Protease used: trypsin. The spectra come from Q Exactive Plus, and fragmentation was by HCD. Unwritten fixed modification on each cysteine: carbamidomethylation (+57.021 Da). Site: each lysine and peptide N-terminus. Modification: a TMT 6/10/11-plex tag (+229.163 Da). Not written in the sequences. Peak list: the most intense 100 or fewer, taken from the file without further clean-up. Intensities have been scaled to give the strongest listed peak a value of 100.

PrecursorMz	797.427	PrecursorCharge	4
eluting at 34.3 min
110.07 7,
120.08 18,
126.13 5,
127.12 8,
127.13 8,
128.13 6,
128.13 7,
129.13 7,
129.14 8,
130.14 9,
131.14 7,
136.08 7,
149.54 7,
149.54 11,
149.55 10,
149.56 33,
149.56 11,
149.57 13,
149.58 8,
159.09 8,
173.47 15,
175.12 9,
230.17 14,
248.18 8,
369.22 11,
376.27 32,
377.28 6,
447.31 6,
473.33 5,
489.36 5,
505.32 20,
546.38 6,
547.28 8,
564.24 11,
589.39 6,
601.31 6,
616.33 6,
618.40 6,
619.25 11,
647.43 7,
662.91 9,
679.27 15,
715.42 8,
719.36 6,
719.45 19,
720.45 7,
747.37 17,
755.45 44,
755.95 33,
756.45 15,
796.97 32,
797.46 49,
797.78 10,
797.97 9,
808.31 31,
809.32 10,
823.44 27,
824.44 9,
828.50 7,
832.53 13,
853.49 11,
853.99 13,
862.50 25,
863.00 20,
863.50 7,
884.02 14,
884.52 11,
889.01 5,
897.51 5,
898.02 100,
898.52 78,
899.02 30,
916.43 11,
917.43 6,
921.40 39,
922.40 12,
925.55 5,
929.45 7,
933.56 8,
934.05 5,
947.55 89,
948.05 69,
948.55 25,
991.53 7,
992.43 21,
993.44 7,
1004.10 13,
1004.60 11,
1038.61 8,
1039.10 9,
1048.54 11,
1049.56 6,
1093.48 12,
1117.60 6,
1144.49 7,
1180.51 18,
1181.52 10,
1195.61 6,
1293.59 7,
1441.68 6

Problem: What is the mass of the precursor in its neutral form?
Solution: 3185.679 Da = 4 × (m/z − 1.00728).

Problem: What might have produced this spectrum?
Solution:
#1 GEVLSILNLRPTNSAVLSTAIEDMEER, 99%

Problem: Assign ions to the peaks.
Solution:
- 898.02: b15++
- 947.55: b16++
- 898.52: b15++ M+1
- 948.05: b16++ M+1
- 921.40: y7
- 808.31: y6
- 899.02: b15++ M+2
- 862.50: b14++
- 948.55: b16++ M+2
- 992.43: y8
- 863.00: b14++ M+1
- 1180.51: y10
- 679.27: y5
- 230.17: intact tag
- 1004.10: b17++
- 853.99: b14-H2O++ M+1
- 1093.48: y9
- 922.40: y7 M+1
- 853.49: b14-H2O++
- 1004.60: b17++ M+1
- 564.24: y4
- 809.32: y6 M+1
- 1181.52: y10 M+1
- 175.12: y1
- 130.14: reporter
- 662.91: b10++
- 1038.61: b8-NH3
- 129.14: reporter
- 127.12: reporter
- 127.13: reporter
- 715.42: b5
- 128.13: reporter
- 863.50: b14++ M+2
- 828.50: b6
- 131.14: reporter
- 129.13: reporter
- 1293.59: y11
- 993.44: y8 M+1
- 128.13: reporter
- 889.01: b15-H2O++
- 126.13: reporter

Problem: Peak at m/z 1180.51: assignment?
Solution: The peak at m/z 1180.51 is assigned to y10, which represents the last 10 residues (STAIEDMEER), charge 1+.

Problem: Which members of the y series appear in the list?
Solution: y1, y4, y5, y6, y7, y8, y9, y10 and y11.

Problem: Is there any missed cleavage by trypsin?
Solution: None present.